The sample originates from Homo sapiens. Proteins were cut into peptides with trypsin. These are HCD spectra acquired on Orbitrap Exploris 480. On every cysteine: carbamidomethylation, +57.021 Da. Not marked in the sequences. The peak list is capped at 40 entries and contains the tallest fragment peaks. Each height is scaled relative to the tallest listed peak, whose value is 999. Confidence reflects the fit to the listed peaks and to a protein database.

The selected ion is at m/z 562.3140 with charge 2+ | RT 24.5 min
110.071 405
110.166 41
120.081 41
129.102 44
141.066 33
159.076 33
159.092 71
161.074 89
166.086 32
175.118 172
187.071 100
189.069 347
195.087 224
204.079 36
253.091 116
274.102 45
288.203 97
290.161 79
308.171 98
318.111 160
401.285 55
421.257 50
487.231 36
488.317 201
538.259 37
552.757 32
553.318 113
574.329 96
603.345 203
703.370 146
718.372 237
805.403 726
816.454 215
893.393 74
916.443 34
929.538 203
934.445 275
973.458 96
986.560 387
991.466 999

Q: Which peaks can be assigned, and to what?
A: 175.118 y1, 574.329 y6, 703.370 y7, 816.454 y8, 929.538 y9, 986.560 y10, 195.087 b2, 308.171 b3, 421.257 b4, 290.161 b3-H2O, 110.071 immonium H

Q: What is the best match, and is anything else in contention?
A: HGLLESAVAAR [high, 99%]
Further peaks fit a co-eluting peptide: MGESDDSILR (2+, m/z 561.76): 189.069 b2, 288.203 y2, 318.111 b3, 401.285 y3, 488.317 y4, 603.345 y5, 718.372 y6, 805.403 y7, 934.445 y8, 991.466 y9